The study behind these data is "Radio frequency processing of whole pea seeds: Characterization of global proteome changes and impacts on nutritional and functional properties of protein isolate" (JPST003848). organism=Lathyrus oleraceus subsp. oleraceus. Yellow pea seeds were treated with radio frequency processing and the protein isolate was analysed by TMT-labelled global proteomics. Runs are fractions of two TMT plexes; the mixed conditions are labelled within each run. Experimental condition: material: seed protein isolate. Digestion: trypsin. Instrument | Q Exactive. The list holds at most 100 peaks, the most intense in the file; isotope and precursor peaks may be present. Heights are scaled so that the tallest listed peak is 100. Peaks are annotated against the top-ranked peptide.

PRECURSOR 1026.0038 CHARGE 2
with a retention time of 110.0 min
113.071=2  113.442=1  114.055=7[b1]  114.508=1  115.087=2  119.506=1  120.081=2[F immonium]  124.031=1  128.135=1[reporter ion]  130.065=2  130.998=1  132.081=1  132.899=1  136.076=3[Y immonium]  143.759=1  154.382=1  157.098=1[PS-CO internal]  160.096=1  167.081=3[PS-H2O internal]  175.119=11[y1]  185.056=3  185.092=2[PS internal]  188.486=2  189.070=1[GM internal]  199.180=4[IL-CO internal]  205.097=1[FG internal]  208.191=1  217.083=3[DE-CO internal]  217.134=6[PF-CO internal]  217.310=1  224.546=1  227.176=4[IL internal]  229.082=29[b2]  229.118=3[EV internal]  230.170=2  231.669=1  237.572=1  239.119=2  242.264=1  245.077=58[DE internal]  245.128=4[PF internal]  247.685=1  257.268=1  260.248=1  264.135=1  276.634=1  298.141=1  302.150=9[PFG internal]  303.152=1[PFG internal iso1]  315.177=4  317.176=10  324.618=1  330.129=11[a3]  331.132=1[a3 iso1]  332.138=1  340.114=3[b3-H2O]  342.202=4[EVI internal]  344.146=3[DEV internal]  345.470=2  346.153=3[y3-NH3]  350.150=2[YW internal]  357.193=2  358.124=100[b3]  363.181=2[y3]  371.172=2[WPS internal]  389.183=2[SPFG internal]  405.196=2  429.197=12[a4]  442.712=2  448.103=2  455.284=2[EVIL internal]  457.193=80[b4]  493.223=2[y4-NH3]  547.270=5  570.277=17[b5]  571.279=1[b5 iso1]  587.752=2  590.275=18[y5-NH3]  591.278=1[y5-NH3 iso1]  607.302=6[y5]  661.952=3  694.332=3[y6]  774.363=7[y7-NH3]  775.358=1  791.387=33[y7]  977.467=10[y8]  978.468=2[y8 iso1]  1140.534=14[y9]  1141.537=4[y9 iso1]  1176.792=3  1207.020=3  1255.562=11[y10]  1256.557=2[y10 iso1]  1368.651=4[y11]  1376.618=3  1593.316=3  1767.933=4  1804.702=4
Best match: [+42.0106]-ADEVILLDYWPSPFGMR
Estimated confidence: confident, 99%
Molecular formula: C96H139N21O27S
Monoisotopic mass: 2049.9870 Da
Error: +2.9 ppm
Intensity explained: 85%
Protein match: Glutathione S-transferase (KIW84_010133, A0A9D4YMK6)
Protein positions: 2-18
Stretches of unproven order: P13-F14, G15-M16